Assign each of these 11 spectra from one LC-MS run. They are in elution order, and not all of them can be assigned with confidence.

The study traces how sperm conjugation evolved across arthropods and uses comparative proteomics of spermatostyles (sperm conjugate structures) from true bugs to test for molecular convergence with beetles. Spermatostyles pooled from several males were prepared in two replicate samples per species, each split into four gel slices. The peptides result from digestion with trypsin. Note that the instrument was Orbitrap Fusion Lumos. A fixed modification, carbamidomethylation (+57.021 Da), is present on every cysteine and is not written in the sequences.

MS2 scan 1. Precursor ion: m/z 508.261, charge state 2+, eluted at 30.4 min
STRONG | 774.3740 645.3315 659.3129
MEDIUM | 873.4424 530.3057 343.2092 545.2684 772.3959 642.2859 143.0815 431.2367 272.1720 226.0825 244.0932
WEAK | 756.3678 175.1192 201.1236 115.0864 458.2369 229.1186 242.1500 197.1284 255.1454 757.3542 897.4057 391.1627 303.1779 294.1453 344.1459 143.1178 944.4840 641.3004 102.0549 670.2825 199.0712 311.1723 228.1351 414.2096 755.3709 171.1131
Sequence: AGDLEQVQR
Confidence: moderate
Could also be: AGDLEVQQR - very weak
These differ by one swap of neighbours.
Measured neutral mass: 1014.507 Da
Fragment annotation, taking the likeliest candidate: [(175.1192, "y1"), (303.1779, "y2"), (530.3057, "y4"), (944.4840, "y8"), (244.0932, "b3"), (226.0825, "b3-H2O"), (102.0549, "Imm-E")]

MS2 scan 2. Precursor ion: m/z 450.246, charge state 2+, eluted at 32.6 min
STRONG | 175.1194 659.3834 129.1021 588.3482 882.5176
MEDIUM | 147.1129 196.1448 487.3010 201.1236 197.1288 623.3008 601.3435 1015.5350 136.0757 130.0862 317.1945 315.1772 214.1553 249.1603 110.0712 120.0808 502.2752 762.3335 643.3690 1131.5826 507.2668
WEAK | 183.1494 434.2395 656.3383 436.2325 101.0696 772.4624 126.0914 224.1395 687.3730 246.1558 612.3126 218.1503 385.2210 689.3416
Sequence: no confident match
Measured neutral mass: 898.477 Da

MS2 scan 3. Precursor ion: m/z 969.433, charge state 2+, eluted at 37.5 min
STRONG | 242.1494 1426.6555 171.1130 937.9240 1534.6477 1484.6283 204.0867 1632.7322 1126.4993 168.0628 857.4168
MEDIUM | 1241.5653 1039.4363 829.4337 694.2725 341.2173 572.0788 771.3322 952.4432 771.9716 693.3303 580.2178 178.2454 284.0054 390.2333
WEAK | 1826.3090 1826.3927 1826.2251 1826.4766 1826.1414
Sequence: no reliable match
Measured neutral mass: 1936.851 Da

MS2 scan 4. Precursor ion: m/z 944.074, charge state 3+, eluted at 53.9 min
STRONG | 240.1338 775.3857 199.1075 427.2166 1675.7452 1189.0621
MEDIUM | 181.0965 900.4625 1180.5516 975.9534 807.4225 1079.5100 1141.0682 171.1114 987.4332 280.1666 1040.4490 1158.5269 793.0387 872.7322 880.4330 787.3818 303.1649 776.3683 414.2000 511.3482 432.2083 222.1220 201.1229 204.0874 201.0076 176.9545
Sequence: not identified
Measured neutral mass: 2829.200 Da

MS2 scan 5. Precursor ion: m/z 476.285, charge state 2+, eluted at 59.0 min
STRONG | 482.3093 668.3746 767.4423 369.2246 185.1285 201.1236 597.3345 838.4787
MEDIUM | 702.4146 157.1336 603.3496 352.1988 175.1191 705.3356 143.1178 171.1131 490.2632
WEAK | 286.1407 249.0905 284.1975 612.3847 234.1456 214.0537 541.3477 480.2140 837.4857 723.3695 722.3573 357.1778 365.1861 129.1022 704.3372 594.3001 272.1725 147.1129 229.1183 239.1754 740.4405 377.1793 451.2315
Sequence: LAADLLAHK
Confidence: very weak
Measured neutral mass: 950.555 Da
Fragment annotation: [(147.1129, "y1"), (767.4423, "y7"), (838.4787, "y8"), (185.1285, "b2"), (129.1022, "y1-H2O"), (157.1336, "a2")]

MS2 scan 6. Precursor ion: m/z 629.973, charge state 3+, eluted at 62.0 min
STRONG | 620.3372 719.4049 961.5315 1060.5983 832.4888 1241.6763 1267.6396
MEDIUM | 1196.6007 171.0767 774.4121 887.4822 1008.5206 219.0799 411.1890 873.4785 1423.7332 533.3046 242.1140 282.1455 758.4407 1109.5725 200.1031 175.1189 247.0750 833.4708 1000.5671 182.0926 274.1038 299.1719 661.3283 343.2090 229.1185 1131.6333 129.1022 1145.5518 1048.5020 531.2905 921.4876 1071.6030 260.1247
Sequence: no reliable match
Measured neutral mass: 1886.897 Da
A peptide near this m/z would explain some peaks: QAVELVSGTISR/2 at m/z 630.35, with y1 175.1189, b2 200.1031, b3 299.1719, y5 533.3046, y6 620.3372, y7 719.4049, y8 832.4888, y9 961.5315, y10 1060.5983, y11 1131.6333

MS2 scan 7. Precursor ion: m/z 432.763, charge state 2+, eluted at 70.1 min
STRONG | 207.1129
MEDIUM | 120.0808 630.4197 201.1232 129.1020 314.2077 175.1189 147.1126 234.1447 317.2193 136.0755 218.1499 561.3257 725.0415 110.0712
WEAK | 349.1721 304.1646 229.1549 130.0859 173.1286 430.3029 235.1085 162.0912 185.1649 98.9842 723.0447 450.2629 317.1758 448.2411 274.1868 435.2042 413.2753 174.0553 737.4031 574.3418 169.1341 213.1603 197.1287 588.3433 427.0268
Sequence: SFSLIVAK
Confidence: strong
Modifications: none | Theoretical neutral mass: 863.5117 Da | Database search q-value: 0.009 | Protein match: Choline/carnitine acyltransferase domain-containing protein (g.26699, A0A1B6FWG1) | Measured neutral mass: 863.511 Da | Order not fixed by the main ion series: S1-F2, S3-L4
Fragment annotation: [(147.1126, "y1"), (218.1499, "y2"), (317.2193, "y3"), (430.3029, "y4"), (630.4197, "y6"), (235.1085, "b2"), (129.1020, "y1-H2O"), (130.0859, "y1-NH3"), (201.1232, "y2-NH3"), (413.2753, "y4-NH3"), (207.1129, "a2"), (185.1649, "internal-IV-CO"), (213.1603, "internal-IV"), (314.2077, "internal-SLI"), (120.0808, "Imm-F")]

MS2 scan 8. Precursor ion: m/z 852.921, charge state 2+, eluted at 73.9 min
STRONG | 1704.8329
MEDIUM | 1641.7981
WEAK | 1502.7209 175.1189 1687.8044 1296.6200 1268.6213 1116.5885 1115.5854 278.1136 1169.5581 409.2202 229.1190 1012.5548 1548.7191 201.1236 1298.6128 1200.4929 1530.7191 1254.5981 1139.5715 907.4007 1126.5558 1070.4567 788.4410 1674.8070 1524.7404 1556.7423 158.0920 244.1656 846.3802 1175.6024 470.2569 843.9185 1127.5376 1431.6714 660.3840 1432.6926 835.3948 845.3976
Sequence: no reliable match
Measured neutral mass: 1703.827 Da

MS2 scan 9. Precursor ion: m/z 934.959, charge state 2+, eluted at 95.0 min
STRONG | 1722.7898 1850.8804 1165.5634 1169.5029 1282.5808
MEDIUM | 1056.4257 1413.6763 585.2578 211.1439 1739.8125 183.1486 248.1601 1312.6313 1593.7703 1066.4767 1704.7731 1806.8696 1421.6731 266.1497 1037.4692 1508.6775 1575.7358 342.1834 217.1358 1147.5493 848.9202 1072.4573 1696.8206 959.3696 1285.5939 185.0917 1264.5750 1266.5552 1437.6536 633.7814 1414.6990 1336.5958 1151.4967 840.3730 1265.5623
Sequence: no reliable match
Measured neutral mass: 1867.903 Da

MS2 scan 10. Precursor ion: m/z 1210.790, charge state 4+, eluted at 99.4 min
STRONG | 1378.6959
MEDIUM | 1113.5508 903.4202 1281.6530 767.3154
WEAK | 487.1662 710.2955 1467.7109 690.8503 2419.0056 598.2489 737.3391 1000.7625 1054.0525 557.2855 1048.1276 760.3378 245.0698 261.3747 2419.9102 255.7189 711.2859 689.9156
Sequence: unassigned
Measured neutral mass: 4839.131 Da

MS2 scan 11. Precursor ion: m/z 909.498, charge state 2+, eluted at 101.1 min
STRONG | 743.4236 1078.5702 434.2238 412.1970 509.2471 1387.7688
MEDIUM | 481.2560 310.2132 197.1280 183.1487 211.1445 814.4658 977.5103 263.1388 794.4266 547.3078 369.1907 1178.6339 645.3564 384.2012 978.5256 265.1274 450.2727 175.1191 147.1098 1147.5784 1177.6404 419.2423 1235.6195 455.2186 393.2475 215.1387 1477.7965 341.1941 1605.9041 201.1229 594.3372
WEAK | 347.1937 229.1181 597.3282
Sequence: no peptide assigned
Measured neutral mass: 1816.981 Da